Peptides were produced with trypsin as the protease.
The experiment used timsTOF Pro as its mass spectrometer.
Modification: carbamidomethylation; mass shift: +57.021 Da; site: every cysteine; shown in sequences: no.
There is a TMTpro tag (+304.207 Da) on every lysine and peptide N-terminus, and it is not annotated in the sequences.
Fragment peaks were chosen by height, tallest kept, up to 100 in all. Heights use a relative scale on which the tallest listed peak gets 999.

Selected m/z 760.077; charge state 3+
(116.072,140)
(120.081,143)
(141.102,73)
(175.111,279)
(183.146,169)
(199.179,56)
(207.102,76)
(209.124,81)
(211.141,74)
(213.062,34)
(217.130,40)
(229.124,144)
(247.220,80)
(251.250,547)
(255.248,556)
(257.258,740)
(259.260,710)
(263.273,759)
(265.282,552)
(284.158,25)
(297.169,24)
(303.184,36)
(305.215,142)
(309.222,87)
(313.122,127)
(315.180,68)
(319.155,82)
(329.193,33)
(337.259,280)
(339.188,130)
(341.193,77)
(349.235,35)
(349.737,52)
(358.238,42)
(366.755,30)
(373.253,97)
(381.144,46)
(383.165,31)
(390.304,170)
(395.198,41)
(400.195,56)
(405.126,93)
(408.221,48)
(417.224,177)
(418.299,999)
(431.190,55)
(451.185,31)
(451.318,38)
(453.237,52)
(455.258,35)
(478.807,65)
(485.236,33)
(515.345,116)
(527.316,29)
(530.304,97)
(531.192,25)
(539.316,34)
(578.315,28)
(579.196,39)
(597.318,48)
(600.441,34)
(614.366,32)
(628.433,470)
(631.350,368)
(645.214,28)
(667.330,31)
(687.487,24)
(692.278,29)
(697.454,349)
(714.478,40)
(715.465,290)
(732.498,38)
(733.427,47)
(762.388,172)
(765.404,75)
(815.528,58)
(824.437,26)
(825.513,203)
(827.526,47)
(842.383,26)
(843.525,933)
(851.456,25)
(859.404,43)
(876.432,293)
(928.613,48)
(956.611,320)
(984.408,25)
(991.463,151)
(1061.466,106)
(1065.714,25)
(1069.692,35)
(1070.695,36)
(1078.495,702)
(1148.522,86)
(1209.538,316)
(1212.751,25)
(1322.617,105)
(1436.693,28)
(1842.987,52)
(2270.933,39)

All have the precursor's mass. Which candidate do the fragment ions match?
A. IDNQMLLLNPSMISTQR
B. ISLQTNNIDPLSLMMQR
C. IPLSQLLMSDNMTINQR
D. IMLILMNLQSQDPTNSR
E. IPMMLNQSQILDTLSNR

The answer is IPLSQLLMSDNMTINQR, option C. Matched ions (b and y): 1 for A, 1 for B, 16 for C, 1 for D and 2 for E.

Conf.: 99%
Fragment annotation: b1 = 418.299 | b5 = 843.525 | y9 = 1078.495 | b3 = 628.433 | y5 = 631.350 | b4-H2O = 697.454 | b6 = 956.611 | y10 = 1209.538 | y7 = 876.432 | b4 = 715.465 | b5-H2O = 825.513 | y3 = 417.224 | y6 = 762.388 | a1 = 390.304 | y8 = 991.463 | tag ion = 305.215 | b2 = 515.345 | y9-NH3 = 1061.466 | y11 = 1322.617 | y4 = 530.304 | a5 = 815.528 | y3-NH3 = 400.195 | a6 = 928.613 | y7-NH3 = 859.404 | b7 isotope = 1070.695 | b7 = 1069.692 | int PLSQL = 539.316 | a3 = 600.441